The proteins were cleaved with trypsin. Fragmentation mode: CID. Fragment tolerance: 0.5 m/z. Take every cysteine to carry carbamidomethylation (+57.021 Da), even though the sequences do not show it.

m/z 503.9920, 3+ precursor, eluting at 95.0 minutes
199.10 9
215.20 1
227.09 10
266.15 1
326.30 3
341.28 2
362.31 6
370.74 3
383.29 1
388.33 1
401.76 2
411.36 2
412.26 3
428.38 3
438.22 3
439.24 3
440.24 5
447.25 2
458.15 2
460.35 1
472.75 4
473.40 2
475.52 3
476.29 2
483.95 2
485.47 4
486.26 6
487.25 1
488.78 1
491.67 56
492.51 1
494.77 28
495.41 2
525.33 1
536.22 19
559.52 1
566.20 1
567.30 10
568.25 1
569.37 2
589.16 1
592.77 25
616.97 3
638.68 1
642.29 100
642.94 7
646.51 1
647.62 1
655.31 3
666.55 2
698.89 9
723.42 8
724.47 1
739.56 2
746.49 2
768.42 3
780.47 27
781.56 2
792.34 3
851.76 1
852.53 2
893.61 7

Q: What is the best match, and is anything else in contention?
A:
  ILVLGVLPAK[Label:13C(6)15N(2)]DIDK[Label:13C(6)15N(2)] - 99%

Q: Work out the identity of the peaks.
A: {"y_8 2+": 458.15, "y_10 2+": 536.22, "y_11 2+": 592.77, "y_12 2+": 642.29, "y_13 2+": 698.89, "b_2": 227.09, "b_3": 326.30, "b_4": 439.24, "a_2": 199.10, "a_6": 567.30}

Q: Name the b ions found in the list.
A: b2, b3 and b4.